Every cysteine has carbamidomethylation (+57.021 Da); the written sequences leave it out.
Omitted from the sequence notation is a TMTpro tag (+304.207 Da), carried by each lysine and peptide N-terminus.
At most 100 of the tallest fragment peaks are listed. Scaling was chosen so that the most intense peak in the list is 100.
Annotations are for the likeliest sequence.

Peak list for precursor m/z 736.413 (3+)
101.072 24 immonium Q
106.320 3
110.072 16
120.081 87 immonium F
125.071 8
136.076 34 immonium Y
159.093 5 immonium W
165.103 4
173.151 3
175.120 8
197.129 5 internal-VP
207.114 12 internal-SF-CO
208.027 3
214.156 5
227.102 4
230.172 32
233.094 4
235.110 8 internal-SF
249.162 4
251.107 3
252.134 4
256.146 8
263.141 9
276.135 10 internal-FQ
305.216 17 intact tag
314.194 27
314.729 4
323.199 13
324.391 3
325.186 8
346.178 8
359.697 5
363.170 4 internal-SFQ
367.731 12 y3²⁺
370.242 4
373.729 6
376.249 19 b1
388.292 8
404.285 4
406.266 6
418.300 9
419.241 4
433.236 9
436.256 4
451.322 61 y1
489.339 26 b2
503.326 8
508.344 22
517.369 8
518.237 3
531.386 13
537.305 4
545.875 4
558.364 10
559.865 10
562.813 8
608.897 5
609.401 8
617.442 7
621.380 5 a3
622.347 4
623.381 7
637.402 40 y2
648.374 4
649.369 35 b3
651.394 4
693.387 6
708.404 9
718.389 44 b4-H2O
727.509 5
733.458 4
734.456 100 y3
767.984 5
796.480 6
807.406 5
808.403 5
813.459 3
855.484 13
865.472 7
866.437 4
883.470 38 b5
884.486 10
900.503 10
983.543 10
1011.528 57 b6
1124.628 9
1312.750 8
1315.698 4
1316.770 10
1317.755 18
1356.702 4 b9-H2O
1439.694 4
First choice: ALCSFQIYSVPWK (0.99)
Calculated mass: 2206.2106 Da
Bonds covered: 8 of 12
Source protein: Cystatin-C (Cst3, P21460)
Taxon: Mus musculus
Stretches of unproven order: S4-F5, I7-V10

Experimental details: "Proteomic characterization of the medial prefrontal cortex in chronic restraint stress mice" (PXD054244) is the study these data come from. Sample source (organism): Mus musculus. Chronic restraint stress was used to model depression in mice, and proteins of the medial prefrontal cortex were compared between stressed and control mice by TMT-labelled quantitative proteomics. Differential proteins were analysed for functional enrichment, pointing to synaptic function, autophagy and Wnt2b/beta-catenin signalling. Sample details: material: medial prefrontal cortex. The digestion used trypsin. The instrument used was Orbitrap Fusion Lumos.